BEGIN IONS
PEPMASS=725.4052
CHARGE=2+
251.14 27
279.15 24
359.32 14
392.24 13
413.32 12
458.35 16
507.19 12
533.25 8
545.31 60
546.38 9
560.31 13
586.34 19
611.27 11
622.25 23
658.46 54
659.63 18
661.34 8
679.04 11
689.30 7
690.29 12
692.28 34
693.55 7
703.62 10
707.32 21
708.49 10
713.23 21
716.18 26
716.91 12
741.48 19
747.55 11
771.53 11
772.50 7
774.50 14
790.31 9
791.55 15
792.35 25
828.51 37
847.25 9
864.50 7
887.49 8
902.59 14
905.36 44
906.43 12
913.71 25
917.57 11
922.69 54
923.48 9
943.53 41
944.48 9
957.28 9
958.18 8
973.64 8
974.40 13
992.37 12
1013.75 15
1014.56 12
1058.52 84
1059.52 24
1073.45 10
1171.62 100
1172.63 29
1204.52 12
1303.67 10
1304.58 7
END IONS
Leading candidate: MFIDDGLISVIVK, probability 0.99
Modified residues: none
Formula: C67H112N14O19S
Theoretical neutral mass: 1448.7949 Da
Precursor error: +0.7 ppm
Backbone bonds with an ion: 11 of 12
Measured neutral mass: 1448.796 Da
Annotated peaks:
359.32: y3
458.35: y4
545.31: y5
658.46: y6
771.53: y7
828.51: y8
943.53: y9
1058.52: y10
1171.62: y11
586.34: y11^2
279.15: b2
392.24: b3
507.19: b4
622.25: b5
792.35: b7
905.36: b8
992.37: b9
1204.52: b11
1303.67: b12
661.34: b6-18
974.40: b9-18
1073.45: b10-18
251.14: a2
546.38: y5 iso1
659.63: y6 iso1
772.50: y7 iso1
906.43: b8 iso1
944.48: y9 iso1
1059.52: y10 iso1
1172.63: y11 iso1
1304.58: b12 iso1

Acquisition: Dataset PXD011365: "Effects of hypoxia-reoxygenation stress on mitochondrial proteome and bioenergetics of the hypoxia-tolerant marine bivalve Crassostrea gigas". Derived from Magallana gigas. Conditions of this sample: material: gill mitochondria; extract: phosphoprotein-enriched mitochondrial proteins. Digestion enzyme: trypsin. The fragment scans are low resolution (about ±0.5 m/z).